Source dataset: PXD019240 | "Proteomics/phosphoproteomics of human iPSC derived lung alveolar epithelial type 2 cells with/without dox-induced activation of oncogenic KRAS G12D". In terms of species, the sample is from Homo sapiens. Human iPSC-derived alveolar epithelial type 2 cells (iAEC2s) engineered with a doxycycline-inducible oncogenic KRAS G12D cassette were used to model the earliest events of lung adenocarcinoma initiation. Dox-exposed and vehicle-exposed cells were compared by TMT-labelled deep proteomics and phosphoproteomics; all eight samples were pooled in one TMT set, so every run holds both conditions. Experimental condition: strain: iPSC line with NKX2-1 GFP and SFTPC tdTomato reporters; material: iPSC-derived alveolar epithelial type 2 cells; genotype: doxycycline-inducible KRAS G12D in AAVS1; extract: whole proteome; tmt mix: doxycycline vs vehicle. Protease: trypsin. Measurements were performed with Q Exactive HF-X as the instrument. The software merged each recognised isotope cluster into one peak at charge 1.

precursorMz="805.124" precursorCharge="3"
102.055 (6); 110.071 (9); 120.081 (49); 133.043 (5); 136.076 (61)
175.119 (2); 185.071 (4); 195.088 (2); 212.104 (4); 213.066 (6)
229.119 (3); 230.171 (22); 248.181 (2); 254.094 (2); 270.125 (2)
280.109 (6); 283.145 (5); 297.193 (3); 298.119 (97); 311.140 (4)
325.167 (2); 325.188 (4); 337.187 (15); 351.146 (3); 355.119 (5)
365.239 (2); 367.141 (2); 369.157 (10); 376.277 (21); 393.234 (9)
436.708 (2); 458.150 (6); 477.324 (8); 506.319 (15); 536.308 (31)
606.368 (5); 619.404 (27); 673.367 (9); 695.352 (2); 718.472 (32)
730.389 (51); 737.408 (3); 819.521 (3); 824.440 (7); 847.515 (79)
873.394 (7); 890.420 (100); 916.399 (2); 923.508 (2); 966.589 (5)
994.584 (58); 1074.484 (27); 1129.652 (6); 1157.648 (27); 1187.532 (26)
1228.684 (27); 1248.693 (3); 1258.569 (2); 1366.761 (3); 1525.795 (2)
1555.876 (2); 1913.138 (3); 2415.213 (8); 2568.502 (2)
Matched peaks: [(230.17, "tag ion"), (376.28, "y_1"), (477.32, "y_2"), (824.44, "y_5"), (102.06, "Imm-E"), (606.37, "y_3"), (325.19, "b_3"), (297.19, "a_3"), (737.41, "y_4"), (923.51, "y_6")]
Possible peptides:
#1 LNPTLSQSVILPGGLVSMETK[TMT6plex] (0.80)
Measured neutral mass: 2412.350 Da